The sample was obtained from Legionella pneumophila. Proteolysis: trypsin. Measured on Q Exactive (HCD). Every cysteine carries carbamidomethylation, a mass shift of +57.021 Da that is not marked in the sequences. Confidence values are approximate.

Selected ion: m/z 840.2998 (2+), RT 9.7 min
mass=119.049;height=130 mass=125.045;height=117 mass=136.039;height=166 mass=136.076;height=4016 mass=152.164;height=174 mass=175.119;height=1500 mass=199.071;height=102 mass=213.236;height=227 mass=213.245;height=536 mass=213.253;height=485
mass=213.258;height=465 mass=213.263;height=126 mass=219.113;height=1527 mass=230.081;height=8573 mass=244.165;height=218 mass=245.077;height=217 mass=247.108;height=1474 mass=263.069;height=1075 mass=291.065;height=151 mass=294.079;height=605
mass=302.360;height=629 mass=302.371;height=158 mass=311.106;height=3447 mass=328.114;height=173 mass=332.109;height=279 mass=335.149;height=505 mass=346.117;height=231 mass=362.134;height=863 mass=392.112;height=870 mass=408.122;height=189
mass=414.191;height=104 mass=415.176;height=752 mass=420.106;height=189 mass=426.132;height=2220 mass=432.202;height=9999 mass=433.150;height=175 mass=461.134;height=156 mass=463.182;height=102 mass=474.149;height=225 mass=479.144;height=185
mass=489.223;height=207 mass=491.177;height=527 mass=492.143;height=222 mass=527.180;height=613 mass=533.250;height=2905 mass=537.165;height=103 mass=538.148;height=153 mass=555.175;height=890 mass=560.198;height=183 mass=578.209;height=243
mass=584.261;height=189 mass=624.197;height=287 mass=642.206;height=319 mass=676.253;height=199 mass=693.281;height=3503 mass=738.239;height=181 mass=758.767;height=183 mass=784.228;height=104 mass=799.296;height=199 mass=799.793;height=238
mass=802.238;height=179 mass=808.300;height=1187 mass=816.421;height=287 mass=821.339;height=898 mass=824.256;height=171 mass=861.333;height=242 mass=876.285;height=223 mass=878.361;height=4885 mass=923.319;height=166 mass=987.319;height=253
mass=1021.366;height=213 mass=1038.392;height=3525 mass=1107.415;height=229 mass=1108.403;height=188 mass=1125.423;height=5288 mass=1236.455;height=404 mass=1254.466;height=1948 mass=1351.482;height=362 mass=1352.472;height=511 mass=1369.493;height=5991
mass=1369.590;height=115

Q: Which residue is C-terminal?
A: Residue: arginine (R).

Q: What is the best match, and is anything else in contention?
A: YM[Oxidation]DESCGQCTPCR 99%

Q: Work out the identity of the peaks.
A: 136.076 immonium Y, 175.119 y1, 245.077 DE internal, 247.108 b2-CH4SO, 263.069 M[Oxidation]D internal, 311.106 b2, 332.109 DES internal, 335.149 y2, 346.117 CGQ internal, 362.134 b3-CH4SO, 392.112 M[Oxidation]DE internal, 408.122 b3-H2O, 414.191 y3-H2O, 415.176 y3-NH3, 426.132 b3, 432.202 y3, 433.150 SCGQ internal, 479.144 M[Oxidation]DES internal, 491.177 b4-CH4SO, 492.143 DESC internal, 527.180 a4, 533.250 y4, 537.165 b4-H2O, 555.175 b4, 578.209 b5-CH4SO, 624.197 b5-H2O, 642.206 b5, 676.253 y5-NH3, 693.281 y5, 738.239 b6-CH4SO, 758.767 y12++, 784.228 b6-H2O, 802.238 b6, 808.300 parent-CH4SO++, 821.339 y6, 861.333 y7-NH3, 878.361 y7, 923.319 b8-CH4SO, 987.319 b8, 1021.366 y8-NH3, 1038.392 y8, 1107.415 y9-H2O, 1108.403 y9-NH3, 1125.423 y9, 1236.455 y10-H2O, 1254.466 y10, 1351.482 y11-H2O, 1352.472 y11-NH3, 1369.493 y11